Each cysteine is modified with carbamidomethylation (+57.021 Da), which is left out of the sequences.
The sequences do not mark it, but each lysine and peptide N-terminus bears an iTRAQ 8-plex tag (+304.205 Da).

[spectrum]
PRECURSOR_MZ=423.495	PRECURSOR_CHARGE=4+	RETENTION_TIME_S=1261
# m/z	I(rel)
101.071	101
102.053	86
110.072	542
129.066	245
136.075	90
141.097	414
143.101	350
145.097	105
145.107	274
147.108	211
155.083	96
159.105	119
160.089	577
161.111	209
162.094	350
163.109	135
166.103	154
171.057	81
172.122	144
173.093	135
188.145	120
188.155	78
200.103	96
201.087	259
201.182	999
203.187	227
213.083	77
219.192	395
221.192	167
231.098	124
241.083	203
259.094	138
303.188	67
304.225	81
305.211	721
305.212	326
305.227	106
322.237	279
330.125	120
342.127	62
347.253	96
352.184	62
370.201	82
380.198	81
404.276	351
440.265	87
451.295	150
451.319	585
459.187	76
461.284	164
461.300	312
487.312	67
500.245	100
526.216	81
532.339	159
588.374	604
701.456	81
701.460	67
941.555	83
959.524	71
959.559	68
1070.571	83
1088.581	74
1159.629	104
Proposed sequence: VGAAEEELHK
Confidence: near certain
PTMs: only the fixed ones
Bonds covered: 8 of 9
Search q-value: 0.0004
From protein: Ribosome-binding protein 1 (Rrbp1, Q99PL5)
Residues: 1359-1368
Taxon: Mus musculus
Order taken from the database: none
Assignments:
E immonium: 102.053
H immonium: 110.072
internal GAA: 200.103
intact tag: 305.212
b1: 404.276
y1: 451.319
b2: 461.300
b3: 532.339
y2: 588.374
y3: 701.460
y5: 959.559
y6-H2O: 1070.571
y6: 1088.581
y7: 1159.629

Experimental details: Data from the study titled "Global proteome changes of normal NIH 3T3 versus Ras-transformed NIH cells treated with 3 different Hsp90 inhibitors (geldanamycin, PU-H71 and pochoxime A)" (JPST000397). Sample from Mus musculus. The proteins underwent trypsin digestion. The spectra were recorded on TripleTOF 5600.